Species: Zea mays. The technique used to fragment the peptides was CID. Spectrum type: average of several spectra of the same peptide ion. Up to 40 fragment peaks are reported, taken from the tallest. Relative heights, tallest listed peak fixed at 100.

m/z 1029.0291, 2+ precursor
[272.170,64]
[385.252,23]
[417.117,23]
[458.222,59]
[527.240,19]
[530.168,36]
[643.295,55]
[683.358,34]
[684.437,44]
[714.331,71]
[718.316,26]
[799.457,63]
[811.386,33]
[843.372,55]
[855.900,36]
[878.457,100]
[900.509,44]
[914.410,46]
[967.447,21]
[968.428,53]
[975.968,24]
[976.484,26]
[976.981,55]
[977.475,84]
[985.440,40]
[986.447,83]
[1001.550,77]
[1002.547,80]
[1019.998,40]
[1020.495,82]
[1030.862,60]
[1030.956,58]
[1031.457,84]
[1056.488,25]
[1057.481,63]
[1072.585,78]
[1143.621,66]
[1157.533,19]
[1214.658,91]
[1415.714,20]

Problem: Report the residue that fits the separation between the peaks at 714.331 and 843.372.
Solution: Gap of 129.041 observed, consistent with residue mass 129.043 for glutamate (E).

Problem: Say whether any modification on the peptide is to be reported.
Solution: Yes, this peptide carries deamidation on N15.

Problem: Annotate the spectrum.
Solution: y2 at 272.170, y3 at 385.252, y6 at 684.437, y7 at 799.457, y8 at 900.509, y9 at 1001.550, y10 at 1072.585, y11 at 1143.621, y12 at 1214.658, b5 at 458.222, b7 at 643.295, b8 at 714.331, b9 at 843.372, b10 at 914.410, b11 at 985.440, b12 at 1056.488, b13 at 1157.533, y20-18^2+ at 976.484, y20-17^2+ at 976.981, b11-18 at 967.447, b11-17 at 968.428, precursor-18^2+ at 1019.998, precursor-17^2+ at 1020.495, y20-17^2+ M+1 at 977.475, y9 M+1 at 1002.547

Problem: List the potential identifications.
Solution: SVAEANAAEAAATTN[+0.9840]SVLLPR
Conf.: almost certain

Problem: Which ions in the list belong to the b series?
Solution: b5, b7, b8, b9, b10, b11, b12 and b13.

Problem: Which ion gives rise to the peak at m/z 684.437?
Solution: The signal at m/z 684.437 corresponds to y6, namely the last 6 residues (SVLLPR), charge 1+.